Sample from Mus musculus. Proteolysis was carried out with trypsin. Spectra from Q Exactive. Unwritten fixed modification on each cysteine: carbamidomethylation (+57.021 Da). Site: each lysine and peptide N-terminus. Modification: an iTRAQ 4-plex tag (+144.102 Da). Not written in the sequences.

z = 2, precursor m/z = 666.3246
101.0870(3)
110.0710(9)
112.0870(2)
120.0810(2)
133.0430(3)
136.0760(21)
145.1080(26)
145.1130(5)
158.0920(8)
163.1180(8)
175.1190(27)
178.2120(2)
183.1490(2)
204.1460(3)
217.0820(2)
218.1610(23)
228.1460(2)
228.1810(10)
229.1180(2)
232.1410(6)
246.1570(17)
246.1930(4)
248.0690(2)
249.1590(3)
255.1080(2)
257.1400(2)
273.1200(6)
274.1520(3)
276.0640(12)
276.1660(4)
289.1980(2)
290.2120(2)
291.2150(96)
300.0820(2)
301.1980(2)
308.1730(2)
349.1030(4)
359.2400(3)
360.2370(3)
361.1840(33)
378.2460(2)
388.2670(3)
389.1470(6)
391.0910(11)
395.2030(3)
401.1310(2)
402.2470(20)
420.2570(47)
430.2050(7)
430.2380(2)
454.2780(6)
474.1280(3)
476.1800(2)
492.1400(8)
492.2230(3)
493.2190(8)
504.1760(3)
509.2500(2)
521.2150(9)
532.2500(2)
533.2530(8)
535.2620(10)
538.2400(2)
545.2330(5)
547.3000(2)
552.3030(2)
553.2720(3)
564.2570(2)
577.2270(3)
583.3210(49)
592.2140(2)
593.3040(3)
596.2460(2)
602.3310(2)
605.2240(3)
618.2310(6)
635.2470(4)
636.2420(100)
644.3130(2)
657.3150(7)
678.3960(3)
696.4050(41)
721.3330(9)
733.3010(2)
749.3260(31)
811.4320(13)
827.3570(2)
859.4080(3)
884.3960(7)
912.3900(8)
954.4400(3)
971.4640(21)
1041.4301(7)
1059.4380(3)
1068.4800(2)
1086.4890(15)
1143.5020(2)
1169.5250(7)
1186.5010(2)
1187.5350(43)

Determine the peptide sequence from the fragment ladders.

The uncharged mass of the precursor at m/z 666.3246 (2+) is 1330.635 Da.

The y ions, taken from the C-terminus, build up from water plus a proton (19.018):
y1 291.2150: +272.1972 = K(+144.10)
y2 420.2570: +129.0420 = E
y3 583.3210: +163.0640 = Y
y4 696.4050: +113.0840 = L/I
y5 811.4320: +115.0270 = D
y6 971.4640: +160.0320 = C(+57.02)
y7 1086.4890: +115.0250 = perhaps D
Gap from the last y ion to MH+: 245.15 = T with the terminal +144.10

b series (read from the N-terminus; start 1.007, a proton):
b1 246.1570: +245.1497 = T with the terminal +144.10
b2 361.1840: +115.0270 = perhaps D
b3 521.2150: +160.0310 = C(+57.02)
b4 636.2420: +115.0270 = D
b5 749.3260: +113.0840 = L/I
b6 912.3900: +163.0640 = Y
b7 1041.4301: +129.0401 = E
Step from the final b ion to the whole peptide (MH+ - H2O): 272.20 = K(+144.10)

These singly charged ions give only part of the sequence: T[gap 115.0270]CDLYEK. L is written for L/I.

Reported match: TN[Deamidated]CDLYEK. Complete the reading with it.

115.0270: N[Deamidated], 115.027 by calculation
The whole peptide comes to 1330.632 Da, against 1330.635 measured.

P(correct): 0.99
Marked peaks:
133.0430 → imm(C(cam))
136.0760 → imm(Y)
145.1080 → intact tag
218.1610 → a1
229.1180 → int(DL)
246.1570 → b1
248.0690 → int(N[Deamidated]C-CO)
276.0640 → int(N[Deamidated]C)
291.2150 → y1
361.1840 → b2
389.1470 → int(CDL)
391.0910 → int(N[Deamidated]CD)
402.2470 → y2-H2O
420.2570 → y2
493.2190 → a3
504.1760 → int(N[Deamidated]CDL)
521.2150 → b3
583.3210 → y3
618.2310 → b4-H2O
636.2420 → b4
657.3150 → precursor-H2O^2+
678.3960 → y4-H2O
696.4050 → y4
721.3330 → a5
749.3260 → b5
811.4320 → y5
884.3960 → a6
912.3900 → b6
954.4400 → y6-NH3
971.4640 → y6
1041.4301 → b7
1068.4800 → y7-H2O
1086.4890 → y7